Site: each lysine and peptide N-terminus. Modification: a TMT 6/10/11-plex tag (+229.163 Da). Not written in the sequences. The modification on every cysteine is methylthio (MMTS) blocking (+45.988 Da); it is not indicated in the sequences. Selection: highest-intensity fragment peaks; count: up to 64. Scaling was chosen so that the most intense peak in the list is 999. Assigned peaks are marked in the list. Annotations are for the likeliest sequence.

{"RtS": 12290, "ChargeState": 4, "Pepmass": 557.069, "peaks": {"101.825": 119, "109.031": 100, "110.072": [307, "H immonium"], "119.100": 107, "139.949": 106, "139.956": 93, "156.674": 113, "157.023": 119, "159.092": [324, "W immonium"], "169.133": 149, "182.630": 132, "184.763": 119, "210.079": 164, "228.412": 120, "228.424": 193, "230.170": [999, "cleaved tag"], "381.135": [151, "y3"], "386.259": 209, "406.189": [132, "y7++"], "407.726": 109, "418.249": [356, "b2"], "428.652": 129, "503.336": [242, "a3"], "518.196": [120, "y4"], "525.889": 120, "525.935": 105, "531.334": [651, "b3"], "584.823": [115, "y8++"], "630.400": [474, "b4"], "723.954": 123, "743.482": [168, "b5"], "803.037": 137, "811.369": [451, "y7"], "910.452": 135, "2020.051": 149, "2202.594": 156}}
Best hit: TSLVLQWKPPVHCGR
Probability correct: 0.99
Competing matches: n/a
Protein match: Myomesin-1 (MYOM1, A0A5F9DAG5)
Residues: 1076-1090

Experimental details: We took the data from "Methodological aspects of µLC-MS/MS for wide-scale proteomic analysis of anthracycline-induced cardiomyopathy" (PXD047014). Sample species: Oryctolagus cuniculus. Proteolysis: trypsin. Fragmentation: HCD; instrument: Q Exactive.